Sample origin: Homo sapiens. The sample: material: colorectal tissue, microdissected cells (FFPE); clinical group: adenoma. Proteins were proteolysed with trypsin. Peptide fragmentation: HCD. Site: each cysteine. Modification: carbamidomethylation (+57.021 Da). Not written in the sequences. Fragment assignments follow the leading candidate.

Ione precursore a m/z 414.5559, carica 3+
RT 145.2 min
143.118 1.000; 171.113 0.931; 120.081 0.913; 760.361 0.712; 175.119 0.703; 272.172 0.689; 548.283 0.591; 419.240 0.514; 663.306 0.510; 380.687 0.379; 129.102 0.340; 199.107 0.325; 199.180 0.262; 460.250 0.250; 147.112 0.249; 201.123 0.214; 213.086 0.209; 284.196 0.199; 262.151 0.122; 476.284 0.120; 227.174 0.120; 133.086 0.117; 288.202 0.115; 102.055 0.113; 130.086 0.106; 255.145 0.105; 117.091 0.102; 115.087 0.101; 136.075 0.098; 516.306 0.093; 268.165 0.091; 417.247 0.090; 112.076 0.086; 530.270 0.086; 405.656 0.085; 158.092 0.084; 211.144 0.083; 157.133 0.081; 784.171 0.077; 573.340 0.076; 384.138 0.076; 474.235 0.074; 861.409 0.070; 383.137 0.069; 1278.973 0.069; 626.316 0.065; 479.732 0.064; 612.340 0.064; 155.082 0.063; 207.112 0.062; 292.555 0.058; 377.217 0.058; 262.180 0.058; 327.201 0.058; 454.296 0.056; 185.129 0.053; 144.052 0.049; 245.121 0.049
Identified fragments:
175.119 y1
272.172 y2
419.240 y3
548.283 y4
663.306 y5
760.361 y6
380.687 y6++
861.409 y7
479.732 y8++
171.113 b2
284.196 b3
158.092 y1-NH3
255.145 y2-NH3
530.270 y4-H2O
143.118 a2
199.107 PT internal
199.180 LL-CO internal
211.144 LP internal
213.086 PD internal
227.174 LL internal
102.055 imm. E
120.081 imm. F
Candidates:
1. GLLPTPDEFPR 99%
Chemical formula: C57H88N14O17
Protein's organism: Homo sapiens
Order not shown by the fragments: G1-L2